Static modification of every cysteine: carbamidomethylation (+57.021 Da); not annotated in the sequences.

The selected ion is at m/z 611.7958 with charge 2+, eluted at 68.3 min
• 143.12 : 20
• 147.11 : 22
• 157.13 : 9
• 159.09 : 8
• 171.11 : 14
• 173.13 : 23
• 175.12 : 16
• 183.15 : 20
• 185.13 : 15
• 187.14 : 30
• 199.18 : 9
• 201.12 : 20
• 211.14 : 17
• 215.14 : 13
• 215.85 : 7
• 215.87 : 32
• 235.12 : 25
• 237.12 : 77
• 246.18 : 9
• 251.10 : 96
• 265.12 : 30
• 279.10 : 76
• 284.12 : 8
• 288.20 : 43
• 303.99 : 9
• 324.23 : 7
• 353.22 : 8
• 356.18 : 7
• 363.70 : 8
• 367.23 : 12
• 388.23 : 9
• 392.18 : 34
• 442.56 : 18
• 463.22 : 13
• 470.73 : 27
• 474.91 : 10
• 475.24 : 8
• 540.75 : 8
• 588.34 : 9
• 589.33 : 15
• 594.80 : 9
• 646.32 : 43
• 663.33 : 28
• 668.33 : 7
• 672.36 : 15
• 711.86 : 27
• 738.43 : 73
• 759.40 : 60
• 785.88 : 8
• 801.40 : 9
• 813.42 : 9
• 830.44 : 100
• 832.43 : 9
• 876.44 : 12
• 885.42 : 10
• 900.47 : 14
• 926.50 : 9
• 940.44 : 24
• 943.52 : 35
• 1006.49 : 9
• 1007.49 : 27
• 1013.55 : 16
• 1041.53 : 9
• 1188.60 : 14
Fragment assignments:
* 175.12 = y1
* 201.12 = a2
* 392.18 = b3
* 463.22 = b4
* 663.33 = y5
* 813.42 = y7-H2O
* 885.42 = b8
Possible peptides:
1) EVYAPHTSYR, 0.90
Chemical formula: C55H79N15O17
Mass error: -0.6 ppm
Share of listed intensity explained: 9%
Protein match: Dedicator of cytokinesis 6 (DOCK6, A0AAA9TL16)
Observed mass: 1221.577 Da
Likely co-fragmented peptide: DYLALNEDLR (2+), giving b2 279.10, y2 288.20, y5 646.32, y6 759.40, y7 830.44, y8 943.52

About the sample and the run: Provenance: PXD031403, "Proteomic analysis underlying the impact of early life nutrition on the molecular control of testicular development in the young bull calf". The sample was prepared from Bos taurus. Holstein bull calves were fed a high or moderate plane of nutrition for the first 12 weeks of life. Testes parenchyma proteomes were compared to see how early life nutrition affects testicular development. Recorded for this sample: material: testes parenchyma. Proteolytic enzyme: trypsin. These are HCD spectra acquired on Q Exactive.